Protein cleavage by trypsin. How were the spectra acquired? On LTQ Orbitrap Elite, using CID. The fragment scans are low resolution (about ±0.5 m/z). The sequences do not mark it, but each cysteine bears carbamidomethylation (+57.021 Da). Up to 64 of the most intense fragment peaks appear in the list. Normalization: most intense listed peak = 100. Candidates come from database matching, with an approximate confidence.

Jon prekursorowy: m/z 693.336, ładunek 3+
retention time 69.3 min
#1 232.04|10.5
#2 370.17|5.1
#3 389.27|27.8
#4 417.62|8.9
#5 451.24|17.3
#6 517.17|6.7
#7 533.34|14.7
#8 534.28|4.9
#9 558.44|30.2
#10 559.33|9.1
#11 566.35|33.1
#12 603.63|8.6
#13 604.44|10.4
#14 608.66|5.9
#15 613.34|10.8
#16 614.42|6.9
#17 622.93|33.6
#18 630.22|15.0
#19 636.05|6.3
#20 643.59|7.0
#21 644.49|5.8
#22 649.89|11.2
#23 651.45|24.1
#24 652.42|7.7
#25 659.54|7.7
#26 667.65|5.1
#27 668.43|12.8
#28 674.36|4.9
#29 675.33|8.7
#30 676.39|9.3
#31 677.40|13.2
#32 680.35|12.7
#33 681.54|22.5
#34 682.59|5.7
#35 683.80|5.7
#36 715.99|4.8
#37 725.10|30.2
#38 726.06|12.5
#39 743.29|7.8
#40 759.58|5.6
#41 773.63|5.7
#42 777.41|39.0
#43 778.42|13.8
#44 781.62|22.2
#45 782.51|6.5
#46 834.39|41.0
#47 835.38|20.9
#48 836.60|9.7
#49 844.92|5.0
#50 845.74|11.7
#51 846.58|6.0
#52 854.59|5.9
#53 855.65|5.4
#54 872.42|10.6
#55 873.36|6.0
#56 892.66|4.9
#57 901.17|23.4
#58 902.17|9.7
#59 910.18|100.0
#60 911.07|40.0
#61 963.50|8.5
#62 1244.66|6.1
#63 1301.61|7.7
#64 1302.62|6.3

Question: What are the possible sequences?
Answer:
1) CVEQIIEKDEGPFYTHL [confident, 99%]

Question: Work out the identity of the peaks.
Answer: 232.04 a2, 370.17 y3, 389.27 y6 2+ or b3, 517.17 b4, 533.34 y4, 534.28 y4 isotope, 558.44 b9 2+, 603.63 y10 2+, 613.34 b5-NH3, 622.93 b10 2+, 630.22 b5, 649.89 b16 3+, 651.45 b11 2+, 668.43 y11 2+, 680.35 y5, 715.99 y12-H2O 2+, 725.10 y12 2+, 743.29 b6, 773.63 b13 2+, 777.41 y6, 778.42 y6 isotope, 781.62 y13 2+, 834.39 y7, 835.38 y7 isotope, 845.74 y14 2+, 872.42 b7, 873.36 b7 isotope, 901.17 y15-H2O 2+, 910.18 y15 2+, 963.50 y8, 1244.66 b10, 1301.61 b11, 1302.62 b11 isotope